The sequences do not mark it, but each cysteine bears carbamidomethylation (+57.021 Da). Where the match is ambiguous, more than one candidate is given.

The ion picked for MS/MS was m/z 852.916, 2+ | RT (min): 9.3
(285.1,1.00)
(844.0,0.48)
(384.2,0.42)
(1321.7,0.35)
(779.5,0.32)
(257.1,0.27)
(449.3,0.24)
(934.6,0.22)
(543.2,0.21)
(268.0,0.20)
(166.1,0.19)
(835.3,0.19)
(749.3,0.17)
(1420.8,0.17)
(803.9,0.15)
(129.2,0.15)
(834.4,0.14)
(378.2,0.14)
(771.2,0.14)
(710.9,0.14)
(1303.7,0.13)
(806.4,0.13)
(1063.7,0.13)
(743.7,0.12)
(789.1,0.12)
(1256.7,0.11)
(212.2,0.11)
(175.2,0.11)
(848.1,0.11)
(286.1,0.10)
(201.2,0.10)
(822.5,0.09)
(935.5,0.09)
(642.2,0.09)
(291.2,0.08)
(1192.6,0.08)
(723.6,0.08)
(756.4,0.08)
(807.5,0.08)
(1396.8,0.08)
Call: FHVEEEGKGKDASGSK
Confidence: high, 99%
PTMs: none | Molecular formula: C72H113N21O27 | Explained intensity: 68% | Backbone bonds with an ion: 10 of 15
Fragment annotation:
129.2	y_1-H2O
257.1	a_2
285.1	b_2
291.2	y_3
378.2	y_4
384.2	b_3
449.3	y_5
642.2	b_5
710.9	y_14(2+)
749.3	y_8
771.2	b_6
779.5	y_15(2+)
844.0	parent-H2O(2+)
934.6	y_10
935.5	y_10 M+1
1063.7	y_11
1192.6	y_12
1256.7	b_11
1303.7	y_13-H2O
1321.7	y_13
1396.8	b_13-H2O
1420.8	y_14

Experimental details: This sample is of Sus scrofa domesticus origin. The digestion used trypsin. Fragmentation was done with HCD. Fragment masses are of low resolution, good to about 0.5 m/z.